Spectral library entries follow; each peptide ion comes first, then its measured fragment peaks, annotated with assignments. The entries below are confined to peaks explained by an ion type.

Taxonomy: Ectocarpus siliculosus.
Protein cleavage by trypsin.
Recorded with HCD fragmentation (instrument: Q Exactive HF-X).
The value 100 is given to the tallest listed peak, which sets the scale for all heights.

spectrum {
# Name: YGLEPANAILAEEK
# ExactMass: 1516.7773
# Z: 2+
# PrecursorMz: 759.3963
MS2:
	m=129.10 i=36.8 [y1-H2O]
	m=130.09 i=7.3 [y1-NH3]
	m=136.08 i=100.0 [imm Y]
	m=147.11 i=12.4 [y1]
	m=221.09 i=37.4 [b2]
	m=276.16 i=6.0 [y2]
	m=300.16 i=10.3 [int GLE]
	m=334.18 i=32.8 [b3]
	m=354.18 i=11.1 [int PANA]
	m=435.22 i=12.5 [a4]
	m=463.22 i=19.3 [b4]
	m=467.26 i=7.2 [int PANAI]
	m=476.24 i=12.6 [y4]
	m=528.29 i=20.2 [y10^2+]
	m=589.32 i=21.3 [y5]
	m=702.41 i=7.8 [y6]
	m=773.44 i=6.2 [y7]
	m=887.49 i=7.7 [y8]
	m=958.53 i=10.9 [y9]
	m=1055.57 i=80.1 [y10]
	m=1184.61 i=10.1 [y11]
}
Estimated probability: 0.99